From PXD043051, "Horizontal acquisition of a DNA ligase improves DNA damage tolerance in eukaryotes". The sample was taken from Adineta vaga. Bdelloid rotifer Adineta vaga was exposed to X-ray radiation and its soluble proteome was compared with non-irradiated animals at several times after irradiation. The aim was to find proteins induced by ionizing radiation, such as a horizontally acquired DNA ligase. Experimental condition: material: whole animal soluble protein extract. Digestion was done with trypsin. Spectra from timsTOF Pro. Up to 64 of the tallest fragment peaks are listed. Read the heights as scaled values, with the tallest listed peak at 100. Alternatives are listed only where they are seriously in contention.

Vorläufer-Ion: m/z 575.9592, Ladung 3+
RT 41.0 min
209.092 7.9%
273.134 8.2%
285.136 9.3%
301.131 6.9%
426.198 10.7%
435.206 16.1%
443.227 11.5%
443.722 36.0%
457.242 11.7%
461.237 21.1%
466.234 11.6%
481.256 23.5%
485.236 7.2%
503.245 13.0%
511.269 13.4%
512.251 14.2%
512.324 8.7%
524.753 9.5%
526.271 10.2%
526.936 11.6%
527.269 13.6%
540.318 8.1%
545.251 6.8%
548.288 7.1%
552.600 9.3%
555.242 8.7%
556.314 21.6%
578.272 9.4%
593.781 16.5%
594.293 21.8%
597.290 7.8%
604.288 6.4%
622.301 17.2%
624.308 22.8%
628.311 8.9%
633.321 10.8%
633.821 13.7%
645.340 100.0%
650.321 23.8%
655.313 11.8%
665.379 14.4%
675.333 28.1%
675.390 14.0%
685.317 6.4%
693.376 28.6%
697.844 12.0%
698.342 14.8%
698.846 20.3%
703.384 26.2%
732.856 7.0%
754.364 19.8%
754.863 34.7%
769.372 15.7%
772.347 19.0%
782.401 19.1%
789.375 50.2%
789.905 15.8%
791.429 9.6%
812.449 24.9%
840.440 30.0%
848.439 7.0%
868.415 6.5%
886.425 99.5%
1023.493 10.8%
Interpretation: FVT[-18.0106]PIYHPNVDEQGK
Estimated confidence: 0.85
Elemental formula: C80H116N20O23
Calculated monoisotopic mass: 1724.8522 Da
Matched intensity: 60%
Cleavages seen: 10 of 14
Fragment annotation:
461.24: y4
675.33: y6
789.38: y7
886.43: y8
443.72: y8^2
1023.49: y9
512.25: y9^2
593.78: y10^2
650.32: y11^2
698.85: y12^2
466.23: y12^3
789.91: y14^2
526.94: y14^3
540.32: b5
703.38: b6
840.44: b7
526.27: b9^2
633.32: b11^2
697.84: b12^2
443.23: y4-H2O
772.35: y7-NH3
868.42: y8-H2O
435.21: y8-NH3^2
503.25: y9-H2O^2
624.31: b11-H2O^2
512.32: a5
675.39: a6
812.45: a7
273.13: internal YH-CO
301.13: internal YH
426.20: internal PNVD
511.27: internal PIYH
555.24: internal PNVDE
527.27: y14^3 iso1
633.82: b11^2 iso1
698.34: b12^2 iso1